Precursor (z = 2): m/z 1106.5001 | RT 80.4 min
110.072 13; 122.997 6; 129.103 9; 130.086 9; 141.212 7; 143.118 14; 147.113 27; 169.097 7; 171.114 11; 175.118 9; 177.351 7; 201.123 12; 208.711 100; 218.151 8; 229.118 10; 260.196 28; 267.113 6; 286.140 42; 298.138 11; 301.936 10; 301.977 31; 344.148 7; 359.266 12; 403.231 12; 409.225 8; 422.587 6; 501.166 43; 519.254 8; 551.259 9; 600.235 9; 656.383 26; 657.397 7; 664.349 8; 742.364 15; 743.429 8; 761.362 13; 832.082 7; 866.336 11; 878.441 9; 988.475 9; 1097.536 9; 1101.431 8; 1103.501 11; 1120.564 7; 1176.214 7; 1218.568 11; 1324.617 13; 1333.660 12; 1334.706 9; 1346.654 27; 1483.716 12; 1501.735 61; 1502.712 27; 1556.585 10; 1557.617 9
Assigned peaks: 110.072: imm(H) | 129.103: y1-H2O | 130.086: y1-NH3 | 147.113: y1 | 260.196: y2 | 298.138: internal-PAE | 359.266: y3 | 501.166: b4 | 600.235: b5 | 742.364: y14++ | 743.429: y7 | 866.336: b7 | 1346.654: y13 | 1483.716: y14 | 1556.585: b14
Hits:
* C(pyrocam)DELVEHGASVC(cam)ESPAEVIK (confidence 35%)
* something unlisted (confidence 65%)

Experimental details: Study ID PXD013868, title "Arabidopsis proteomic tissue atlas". The sample was prepared from Arabidopsis thaliana. Experimental condition: strain: Columbia-0; genotype: wild type. Digestion enzyme: trypsin. Spectra from Q Exactive HF, fragmentation method HCD.